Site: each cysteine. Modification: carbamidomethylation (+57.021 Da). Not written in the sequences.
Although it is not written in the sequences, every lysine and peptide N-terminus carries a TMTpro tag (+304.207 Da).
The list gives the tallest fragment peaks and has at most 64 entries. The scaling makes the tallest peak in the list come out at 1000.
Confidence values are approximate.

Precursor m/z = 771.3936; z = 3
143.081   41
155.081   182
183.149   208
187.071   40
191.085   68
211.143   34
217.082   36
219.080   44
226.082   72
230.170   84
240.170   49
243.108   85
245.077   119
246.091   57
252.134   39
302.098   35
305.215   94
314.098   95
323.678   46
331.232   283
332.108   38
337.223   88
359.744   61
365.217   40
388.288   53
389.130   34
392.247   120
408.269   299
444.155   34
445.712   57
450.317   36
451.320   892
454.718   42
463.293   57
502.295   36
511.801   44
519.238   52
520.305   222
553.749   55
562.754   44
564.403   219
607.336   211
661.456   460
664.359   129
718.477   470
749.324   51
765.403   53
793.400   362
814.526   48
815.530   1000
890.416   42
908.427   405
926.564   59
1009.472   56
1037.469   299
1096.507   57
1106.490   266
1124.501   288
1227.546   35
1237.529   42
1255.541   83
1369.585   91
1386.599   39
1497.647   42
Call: SQSGEDESMNQPGPIK
Conf.: confident, 99%
Theoretical neutral mass: 2311.1611 Da
Mass error: -0.9 ppm
Share of listed intensity explained: 89%
Backbone bonds with an ion: 15 of 15
Species: Homo sapiens
Precursor neutral mass: 2311.159 Da
Annotation:
143.081   41 "none"
155.081   182 "internal-PG"
183.149   208 "internal-PI-CO"
187.071   40 "internal-GE"
191.085   68 "internal-SM-CO"
211.143   34 "internal-PI"
217.082   36 "internal-ES"
219.080   44 "internal-SM"
226.082   72 "none"
230.170   84 "none"
240.170   49 "none"
243.108   85 "internal-NQ"
245.077   119 "internal-ED"
246.091   57 "internal-MN"
252.134   39 "internal-PGP"
302.098   35 "internal-GED"
305.215   94 "cleaved tag"
314.098   95 "internal-DES-H2O"
323.678   46 "none"
331.232   283 "y3^2"
332.108   38 "internal-DES"
337.223   88 "none"
359.744   61 "y4^2"
365.217   40 "internal-PGPI"
388.288   53 "none"
389.130   34 "internal-SGED"
392.247   120 "b1"
408.269   299 "y5^2"
444.155   34 "none"
445.712   57 "none"
450.317   36 "none"
451.320   892 "y1"
454.718   42 "none"
463.293   57 "none"
502.295   36 "b2-H2O"
511.801   44 "none"
519.238   52 "none"
520.305   222 "b2"
553.749   55 "none"
562.754   44 "none"
564.403   219 "y2"
607.336   211 "b3"
661.456   460 "y3"
664.359   129 "b4"
718.477   470 "y4"
749.324   51 "none"
765.403   53 "a5"
793.400   362 "b5"
814.526   48 "none"
815.530   1000 "y5"
890.416   42 "b6-H2O"
908.427   405 "b6"
926.564   59 "y6-NH3"
1009.472   56 "a7"
1037.469   299 "b7"
1096.507   57 "a8"
1106.490   266 "b8-H2O"
1124.501   288 "b8"
1227.546   35 "a9"
1237.529   42 "b9-H2O"
1255.541   83 "b9"
1369.585   91 "b10"
1386.599   39 "none"
1497.647   42 "b11"

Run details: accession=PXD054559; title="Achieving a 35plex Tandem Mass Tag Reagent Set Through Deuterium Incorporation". The sample derives from Homo sapiens. Conditions of this sample: material: cells. Cleaved with trypsin. The fragmentation method was HCD.